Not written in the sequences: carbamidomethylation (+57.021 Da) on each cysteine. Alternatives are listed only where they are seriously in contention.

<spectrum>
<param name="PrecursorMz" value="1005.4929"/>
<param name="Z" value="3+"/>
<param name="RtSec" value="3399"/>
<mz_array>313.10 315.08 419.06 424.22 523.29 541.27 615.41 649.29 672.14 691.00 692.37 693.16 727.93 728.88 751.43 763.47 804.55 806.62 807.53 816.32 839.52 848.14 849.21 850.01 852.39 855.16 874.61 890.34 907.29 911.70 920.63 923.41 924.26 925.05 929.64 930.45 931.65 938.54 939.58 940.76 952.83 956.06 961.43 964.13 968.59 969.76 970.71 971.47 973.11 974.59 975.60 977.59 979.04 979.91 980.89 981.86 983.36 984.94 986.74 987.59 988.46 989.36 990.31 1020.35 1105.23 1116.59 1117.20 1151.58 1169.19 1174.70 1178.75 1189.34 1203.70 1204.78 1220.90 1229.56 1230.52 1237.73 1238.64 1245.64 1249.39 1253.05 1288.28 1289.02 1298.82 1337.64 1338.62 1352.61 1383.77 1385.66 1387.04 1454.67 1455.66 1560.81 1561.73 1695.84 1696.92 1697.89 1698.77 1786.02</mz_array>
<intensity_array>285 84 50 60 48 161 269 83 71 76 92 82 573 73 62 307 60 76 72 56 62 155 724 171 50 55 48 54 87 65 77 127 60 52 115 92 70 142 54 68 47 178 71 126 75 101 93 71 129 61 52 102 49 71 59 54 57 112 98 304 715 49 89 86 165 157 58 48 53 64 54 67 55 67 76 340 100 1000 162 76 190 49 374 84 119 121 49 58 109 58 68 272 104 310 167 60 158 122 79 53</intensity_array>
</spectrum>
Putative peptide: AVAVVTPPAPAAEGEEAPQPEEEQVVDER [near certain, 99%]
Mods: none
Elemental formula: C129H204N34O49
Intensity explained: 38%
Bond coverage: 13 of 28
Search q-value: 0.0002
Measured neutral mass: 3013.457 Da
Fragment matches: y3 at 419.06, b6 at 541.27, y10 2+ at 615.41, y12 2+ at 727.93, y13 2+ at 763.47, b9 at 806.62, y7 at 874.61, b11 at 974.59, y20 2+ at 1105.23, b13 at 1174.70, y22 2+ at 1189.34, y10 at 1229.56, y10 isotope at 1230.52, y23 2+ at 1237.73, b25 2+ at 1249.39, y24 2+ at 1288.28, b26 2+ at 1298.82, y25 2+ at 1337.64, y12 at 1454.67, y12 isotope at 1455.66, b17 at 1560.81, b17 isotope at 1561.73, b19 at 1786.02

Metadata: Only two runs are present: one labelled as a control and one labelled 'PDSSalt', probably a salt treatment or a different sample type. Proteolytic enzyme: trypsin. The spectra were recorded with CID fragmentation. Fragment masses are of low resolution, good to about 0.5 m/z.